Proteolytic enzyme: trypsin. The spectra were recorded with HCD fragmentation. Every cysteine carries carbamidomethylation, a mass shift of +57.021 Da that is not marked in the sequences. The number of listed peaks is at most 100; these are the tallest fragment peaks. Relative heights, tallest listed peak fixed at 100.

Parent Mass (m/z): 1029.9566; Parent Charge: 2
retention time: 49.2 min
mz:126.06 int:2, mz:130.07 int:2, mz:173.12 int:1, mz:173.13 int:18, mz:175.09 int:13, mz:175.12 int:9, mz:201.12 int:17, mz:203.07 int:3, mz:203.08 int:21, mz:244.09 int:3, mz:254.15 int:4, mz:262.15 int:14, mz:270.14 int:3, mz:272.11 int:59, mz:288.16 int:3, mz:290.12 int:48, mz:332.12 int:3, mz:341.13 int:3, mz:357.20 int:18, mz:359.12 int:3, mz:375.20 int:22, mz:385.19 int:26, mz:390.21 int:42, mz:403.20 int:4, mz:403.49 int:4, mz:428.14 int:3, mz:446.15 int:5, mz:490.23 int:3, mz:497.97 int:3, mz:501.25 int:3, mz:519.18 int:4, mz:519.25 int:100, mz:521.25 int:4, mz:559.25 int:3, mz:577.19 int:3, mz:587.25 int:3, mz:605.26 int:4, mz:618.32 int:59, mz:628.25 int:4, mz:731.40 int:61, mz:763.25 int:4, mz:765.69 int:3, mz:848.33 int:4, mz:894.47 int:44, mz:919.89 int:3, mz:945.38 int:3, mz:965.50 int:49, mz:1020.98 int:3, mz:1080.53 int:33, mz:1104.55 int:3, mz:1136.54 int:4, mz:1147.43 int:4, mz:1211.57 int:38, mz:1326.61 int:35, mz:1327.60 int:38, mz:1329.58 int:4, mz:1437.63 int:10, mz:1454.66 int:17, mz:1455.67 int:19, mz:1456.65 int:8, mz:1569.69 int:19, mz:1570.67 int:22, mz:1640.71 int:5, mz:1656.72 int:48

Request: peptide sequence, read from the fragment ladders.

The neutral mass of the precursor (m/z 1029.9566, 2+) is 2057.899 Da.

y ions: C-terminus first, starting mass water plus a proton (19.018):
y1 175.12: +156.10 = R
y2 262.15: +87.03 = S
y3 390.21: +128.06 = Q
y4 519.25: +129.04 = E
y5 618.32: +99.07 = V
y6 731.40: +113.08 = L/I
y7 894.47: +163.07 = Y
y8 965.50: +71.03 = A
y9 1080.53: +115.03 = D
y10 1211.57: +131.04 = M
y11 1326.61: +115.04 = D
y12 1454.66: +128.05 = Q
y13 1569.69: +115.03 = D
y14 1656.72: +87.03 = S
Whole peptide (MH+) minus the last y ion: 402.19 = a stretch of undetermined residues

b ions, from the N-terminus, starting at a proton (1.007):
b2 203.08: +202.07 = a gap that may be A + M, or D + S (this step gives no order)
b3 290.12: +87.04 = S
b4 403.20: +113.08 = L/I
b5 490.23: +87.03 = S
b6 605.26: +115.03 = D
b8 848.33: +243.07 = a gap that may be D + Q, or E + N (this step gives no order)

Reading, N- to C-terminus: {202.07}SLSDQDMDAYLVEQSR (unresolved stretches are given as masses). Any L could be I.

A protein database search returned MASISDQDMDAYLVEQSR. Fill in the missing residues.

- MA: calculated 202.078, observed 202.07
The whole peptide comes to 2057.903 Da, against 2057.899 measured.

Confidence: 0.99
Peaks accounted for: {"173.13": "int. SI-CO", "175.09": "a2", "175.12": "y1", "201.12": "int. SI", "203.07": "int. SD", "203.08": "b2", "244.09": "int. DQ", "262.15": "y2", "270.14": "int. SIS-H2O", "272.11": "b3-H2O", "288.16": "int. SIS", "290.12": "b3", "359.12": "int. DQD", "375.20": "a4", "385.19": "b4-H2O", "390.21": "y3", "403.20": "b4", "446.15": "int. SDQD", "490.23": "b5", "501.25": "y4-H2O", "519.25": "y4", "587.25": "b6-H2O", "605.26": "b6", "618.32": "y5", "731.40": "y6", "848.33": "b8", "894.47": "y7", "965.50": "y8", "1080.53": "y9", "1147.43": "b11-H2O", "1211.57": "y10", "1326.61": "y11", "1437.63": "y12-NH3", "1454.66": "y12", "1455.67": "y12 M+1", "1569.69": "y13", "1656.72": "y14"}